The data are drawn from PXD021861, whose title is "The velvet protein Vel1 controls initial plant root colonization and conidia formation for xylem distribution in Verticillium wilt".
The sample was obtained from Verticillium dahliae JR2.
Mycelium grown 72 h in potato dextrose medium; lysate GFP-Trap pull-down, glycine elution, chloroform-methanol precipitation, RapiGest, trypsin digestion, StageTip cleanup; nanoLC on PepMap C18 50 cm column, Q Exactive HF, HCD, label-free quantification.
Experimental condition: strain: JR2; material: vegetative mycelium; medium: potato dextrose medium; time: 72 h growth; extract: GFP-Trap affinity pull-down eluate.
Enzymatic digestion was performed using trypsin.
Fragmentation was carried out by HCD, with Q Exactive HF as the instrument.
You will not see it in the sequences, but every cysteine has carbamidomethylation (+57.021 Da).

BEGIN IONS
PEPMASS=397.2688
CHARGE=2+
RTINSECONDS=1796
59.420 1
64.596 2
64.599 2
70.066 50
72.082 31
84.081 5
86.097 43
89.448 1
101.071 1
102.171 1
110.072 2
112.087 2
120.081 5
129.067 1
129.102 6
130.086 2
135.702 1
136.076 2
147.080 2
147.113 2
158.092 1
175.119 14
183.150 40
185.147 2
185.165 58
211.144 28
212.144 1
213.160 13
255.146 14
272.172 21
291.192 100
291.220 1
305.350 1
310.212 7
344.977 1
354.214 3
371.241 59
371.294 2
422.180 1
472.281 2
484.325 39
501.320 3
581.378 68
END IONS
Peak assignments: {"70.066": "imm(P)", "72.082": "imm(V)", "86.097": "imm(L/I)", "112.087": "imm(R-NH3)", "158.092": "y_1-NH3", "175.119": "y_1", "183.150": "internal LP-CO", "185.165": "a_2", "211.144": "internal LP", "213.160": "b_2", "255.146": "y_2-NH3", "272.172": "y_2", "291.192": "y_5++", "310.212": "b_3", "354.214": "y_3-NH3", "371.241": "y_3", "484.325": "y_4", "581.378": "y_5"}
Rank 1: VLPIVPR (very strong, 99%)
Modifications: none; Elemental formula: C38H68N10O8; Mass error: +1.1 ppm; Explained intensity: 92%; Cleavages seen: 5 of 6; Observed mass: 792.523 Da; Residues whose order the peaks leave open: V1-L2